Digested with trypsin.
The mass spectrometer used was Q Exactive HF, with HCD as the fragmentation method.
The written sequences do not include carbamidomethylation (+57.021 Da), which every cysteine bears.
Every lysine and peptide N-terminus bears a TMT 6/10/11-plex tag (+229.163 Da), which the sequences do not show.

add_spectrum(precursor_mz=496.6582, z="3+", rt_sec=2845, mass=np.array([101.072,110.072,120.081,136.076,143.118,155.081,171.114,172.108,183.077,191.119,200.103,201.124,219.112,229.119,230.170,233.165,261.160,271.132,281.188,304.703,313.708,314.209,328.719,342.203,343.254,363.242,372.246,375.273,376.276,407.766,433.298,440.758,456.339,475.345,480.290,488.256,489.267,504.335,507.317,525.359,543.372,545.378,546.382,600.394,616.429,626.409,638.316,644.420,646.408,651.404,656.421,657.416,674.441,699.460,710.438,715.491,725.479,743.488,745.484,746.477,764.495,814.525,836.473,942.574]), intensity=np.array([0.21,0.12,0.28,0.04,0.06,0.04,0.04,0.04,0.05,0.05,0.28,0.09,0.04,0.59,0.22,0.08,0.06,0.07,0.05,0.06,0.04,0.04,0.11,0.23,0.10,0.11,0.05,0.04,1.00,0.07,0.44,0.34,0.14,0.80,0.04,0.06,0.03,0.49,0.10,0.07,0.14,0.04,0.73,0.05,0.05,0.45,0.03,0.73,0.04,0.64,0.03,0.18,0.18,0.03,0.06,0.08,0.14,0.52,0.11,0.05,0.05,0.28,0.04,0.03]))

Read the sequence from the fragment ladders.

The 3+ precursor at m/z 496.6582 corresponds to a neutral mass of 1486.953 Da.

Start at 19.018 (water plus a proton) and follow the y series from the C-terminus:
y1 376.276: +357.258 = K(+229.16)
y2 475.345: +99.069 = V
y3 546.382: +71.037 = A
y4 674.441: +128.059 = Q
y5 745.484: +71.043 = A
Mass difference, last y ion to MH+: 742.48 = an unassigned stretch

b ions read from the N-terminal end; the starting point is a proton (1.007):
b1 343.254: +342.247 = L/I with the terminal +229.16
b2 456.339: +113.085 = L/I
b3 543.372: +87.033 = S
b4 644.420: +101.048 = T
b5 743.488: +99.068 = V
b6 814.525: +71.037 = A

Spectrum assigned to LLSTVAQAVK (calc. 1486.949 Da). These steps cannot tell L from I.

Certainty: very strong, 99%
Assignments:
y1 376.276
y2 475.345
y3 546.382
y4 674.441
y5 745.484
b1 343.254
b2 456.339
b3 543.372
b4 644.420
b5 743.488
b6 814.525
y4-NH3 657.416
b3-H2O 525.359
b4-H2O 626.409
b5-H2O 725.479
a4 616.429
a5 715.491
VA-CO internal 143.118
VA internal 171.114
AQ-CO internal 172.108
AQ internal 200.103
LS internal 201.124
imm. Q 101.072
whole tag 230.170